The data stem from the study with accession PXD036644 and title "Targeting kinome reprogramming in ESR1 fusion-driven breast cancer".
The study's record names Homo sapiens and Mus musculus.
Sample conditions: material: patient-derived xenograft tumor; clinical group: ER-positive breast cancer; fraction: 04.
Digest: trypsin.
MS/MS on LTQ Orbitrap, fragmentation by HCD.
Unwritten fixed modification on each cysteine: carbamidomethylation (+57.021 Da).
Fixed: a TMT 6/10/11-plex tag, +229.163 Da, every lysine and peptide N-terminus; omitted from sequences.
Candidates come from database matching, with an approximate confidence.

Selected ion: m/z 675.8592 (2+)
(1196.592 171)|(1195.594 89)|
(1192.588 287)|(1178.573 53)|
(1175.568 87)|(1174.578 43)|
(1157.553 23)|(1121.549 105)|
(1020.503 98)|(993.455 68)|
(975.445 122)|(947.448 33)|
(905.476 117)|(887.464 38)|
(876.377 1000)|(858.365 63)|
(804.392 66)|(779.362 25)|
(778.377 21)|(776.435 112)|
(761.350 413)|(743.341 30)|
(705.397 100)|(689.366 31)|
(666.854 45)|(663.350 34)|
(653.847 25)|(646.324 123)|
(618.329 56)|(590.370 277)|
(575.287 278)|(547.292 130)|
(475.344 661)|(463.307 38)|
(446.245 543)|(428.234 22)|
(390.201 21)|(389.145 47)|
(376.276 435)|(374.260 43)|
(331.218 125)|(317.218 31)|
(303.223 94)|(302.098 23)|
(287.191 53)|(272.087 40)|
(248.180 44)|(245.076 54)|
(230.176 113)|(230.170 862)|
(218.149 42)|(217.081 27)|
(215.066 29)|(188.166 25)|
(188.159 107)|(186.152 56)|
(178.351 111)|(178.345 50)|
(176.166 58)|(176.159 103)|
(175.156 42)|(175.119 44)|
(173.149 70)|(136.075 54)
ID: TDEADDVK
Estimated confidence: 99%
Other possibilities: none found
Chemical formula: C51[13C]8H97N11[15N]2O22 | Calculated mass: 1349.7080 Da | Mass error: -3.1 ppm | Backbone bonds with an ion: 7 of 7 | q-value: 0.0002 | Neutral mass: 1349.704 Da | Order not fixed by the main ion series: none
Fragment ions:
  217.081 internal-DE-28
  230.170 cleaved tag
  245.076 internal-DE
  302.098 internal-ADD
  303.223 a1
  331.218 b1
  376.276 y1
  428.234 b2-18
  446.245 b2
  475.344 y2
  547.292 a3
  575.287 b3
  590.370 y3
  618.329 a4
  646.324 b4
  666.854 p-18(2+)
  705.397 y4
  743.341 b5-18
  761.350 b5
  776.435 y5
  858.365 b6-18
  876.377 b6
  887.464 y6-18
  905.476 y6
  947.448 a7
  975.445 b7
  1020.503 y7